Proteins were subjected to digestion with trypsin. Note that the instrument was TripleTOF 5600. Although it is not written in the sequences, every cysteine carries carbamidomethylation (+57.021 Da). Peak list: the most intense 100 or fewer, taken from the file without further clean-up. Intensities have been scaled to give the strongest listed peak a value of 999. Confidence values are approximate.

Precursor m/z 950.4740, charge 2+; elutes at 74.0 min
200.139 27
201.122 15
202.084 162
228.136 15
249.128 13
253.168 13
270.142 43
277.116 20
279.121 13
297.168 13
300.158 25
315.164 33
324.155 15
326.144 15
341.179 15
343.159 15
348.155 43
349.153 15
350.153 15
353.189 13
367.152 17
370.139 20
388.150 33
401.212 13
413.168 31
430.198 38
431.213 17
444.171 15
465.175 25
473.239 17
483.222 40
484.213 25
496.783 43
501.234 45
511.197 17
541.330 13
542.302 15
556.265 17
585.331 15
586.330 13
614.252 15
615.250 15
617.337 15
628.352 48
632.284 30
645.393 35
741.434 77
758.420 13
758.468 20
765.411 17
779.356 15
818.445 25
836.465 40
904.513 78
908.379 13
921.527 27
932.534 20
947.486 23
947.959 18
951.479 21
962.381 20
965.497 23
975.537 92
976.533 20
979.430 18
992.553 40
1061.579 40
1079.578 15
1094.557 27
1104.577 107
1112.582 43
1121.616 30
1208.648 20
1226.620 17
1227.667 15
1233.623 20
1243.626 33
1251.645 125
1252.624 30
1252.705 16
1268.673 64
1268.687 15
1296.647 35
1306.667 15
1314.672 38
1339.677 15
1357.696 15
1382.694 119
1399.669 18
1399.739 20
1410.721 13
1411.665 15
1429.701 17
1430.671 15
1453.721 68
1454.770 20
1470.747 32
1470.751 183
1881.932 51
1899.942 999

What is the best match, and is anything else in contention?
SNIDAMFEAYISNLRR, firm

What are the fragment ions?
645.393: y5 | 758.468: y6 | 921.527: y7 | 992.553: y8 | 496.783: y8^2 | 1121.616: y9 | 1268.673: y10 | 1399.739: y11 | 1470.751: y12 | 202.084: b2 | 315.164: b3 | 430.198: b4 | 501.234: b5 | 632.284: b6 | 779.356: b7 | 908.379: b8 | 979.430: b9 | 541.330: y4-NH3 | 628.352: y5-NH3 | 741.434: y6-NH3 | 904.513: y7-NH3 | 975.537: y8-NH3 | 1104.577: y9-NH3 | 1251.645: y10-NH3 | 1382.694: y11-NH3 | 1453.721: y12-NH3 | 413.168: b4-NH3 | 483.222: b5-H2O | 484.213: b5-NH3 | 614.252: b6-H2O | 615.250: b6-NH3 | 962.381: b9-NH3 | 473.239: a5 | 1899.942: parent | 300.158: internal IDA | 348.155: internal FEA | 350.153: internal AMF | 976.533: y8-NH3 iso1